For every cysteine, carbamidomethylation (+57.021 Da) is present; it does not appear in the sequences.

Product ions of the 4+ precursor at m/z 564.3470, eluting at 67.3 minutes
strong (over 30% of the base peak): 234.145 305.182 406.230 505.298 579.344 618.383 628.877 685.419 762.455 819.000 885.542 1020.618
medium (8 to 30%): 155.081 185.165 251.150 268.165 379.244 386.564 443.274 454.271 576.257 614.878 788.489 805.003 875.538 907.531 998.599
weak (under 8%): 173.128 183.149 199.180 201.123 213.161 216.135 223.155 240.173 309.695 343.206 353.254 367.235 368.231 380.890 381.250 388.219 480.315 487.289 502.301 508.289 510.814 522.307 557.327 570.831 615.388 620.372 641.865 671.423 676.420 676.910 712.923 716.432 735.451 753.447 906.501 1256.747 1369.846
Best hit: KIHLGSVTALHVLPGLLVTASK
ID confidence: 99%
Alternative assignments: -
PTMs: none | Theoretical neutral mass: 2253.3573 Da | Precursor mass error: +0.7 ppm | Matched intensity: 87% | Cleavages seen: 14 of 21 | Taxon: Mus musculus | Precursor neutral mass: 2253.359 Da | Order not fixed by the main ion series: K1-H3, L4-V7, T8-A9, S21-K22
Peak assignments: 406.230 y4 | 505.298 y5 | 628.877 b12++ | 685.419 b13++ | 579.344 b11++ | 762.455 b15++ | 618.383 y6 | 885.542 y9 | 305.182 y3 | 234.145 y2 | 819.000 b16++ | 1020.618 b10 | 443.274 y9++ | 268.165 int(LPG) | 875.538 b17++ | 379.244 b3 | 251.150 int(IH) | 788.489 y8 | 185.165 int(VL-CO) | 907.531 b9 | 155.081 int(PG) | 386.564 b11+++ | 454.271 b9++ | 201.123 int(VT) | 368.231 b7++ | 510.814 b10++ | 216.135 y2-H2O | 487.289 y5-H2O | 753.447 b15-H2O++ | 388.219 y4-H2O | 173.128 int(VT-CO) | 502.301 b10-NH3++ | 367.235 int(VLPG) | 309.695 y6++ | 480.315 int(PGLLV) | 570.831 b11-NH3++ | 1256.747 b12 | 676.910 b13-NH3++ | 381.250 int(LPGL) | 223.155 int(IH-CO) | 735.451 b7 | 676.420 b13-H2O++ | 213.161 int(VL)

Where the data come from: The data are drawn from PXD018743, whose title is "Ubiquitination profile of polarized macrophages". The analysed material came from Mus musculus. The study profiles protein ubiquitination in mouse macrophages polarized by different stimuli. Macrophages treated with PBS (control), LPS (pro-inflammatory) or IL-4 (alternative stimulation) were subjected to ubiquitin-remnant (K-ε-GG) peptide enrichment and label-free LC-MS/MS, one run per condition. The sample: material: macrophages; treatment: interleukin-4; extract: K-ε-GG ubiquitin remnant peptide enrichment. Cleaved with trypsin. Spectra were recorded on Q Exactive using HCD fragmentation.